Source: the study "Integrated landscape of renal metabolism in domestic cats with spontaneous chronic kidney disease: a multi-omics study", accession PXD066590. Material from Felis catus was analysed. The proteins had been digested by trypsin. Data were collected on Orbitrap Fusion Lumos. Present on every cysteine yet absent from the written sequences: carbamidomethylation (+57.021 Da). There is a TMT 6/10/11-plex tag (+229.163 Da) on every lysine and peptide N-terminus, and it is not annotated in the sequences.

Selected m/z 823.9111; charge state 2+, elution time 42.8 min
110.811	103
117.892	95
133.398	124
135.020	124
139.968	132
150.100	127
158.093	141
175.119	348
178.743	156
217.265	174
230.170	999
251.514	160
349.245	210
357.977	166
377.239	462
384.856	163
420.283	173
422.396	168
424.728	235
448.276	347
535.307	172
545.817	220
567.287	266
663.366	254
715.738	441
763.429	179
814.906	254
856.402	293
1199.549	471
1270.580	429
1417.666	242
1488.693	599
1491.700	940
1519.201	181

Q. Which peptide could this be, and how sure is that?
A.
1) FASQQGMTAYGTR (99%)

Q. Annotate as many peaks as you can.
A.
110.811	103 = ?
117.892	95 = ?
133.398	124 = ?
135.020	124 = ?
139.968	132 = ?
150.100	127 = ?
158.093	141 = y1-NH3
175.119	348 = y1
178.743	156 = ?
217.265	174 = ?
230.170	999 = tag ion
251.514	160 = ?
349.245	210 = a1
357.977	166 = ?
377.239	462 = b1
384.856	163 = ?
420.283	173 = a2
422.396	168 = ?
424.728	235 = ?
448.276	347 = b2
535.307	172 = b3
545.817	220 = ?
567.287	266 = y5
663.366	254 = b4
715.738	441 = ?
763.429	179 = ?
814.906	254 = precursor-H2O^2
856.402	293 = y8
1199.549	471 = y11
1270.580	429 = y12
1417.666	242 = ?
1488.693	599 = ?
1491.700	940 = ?
1519.201	181 = ?

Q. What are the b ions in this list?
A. b1, b2, b3 and b4.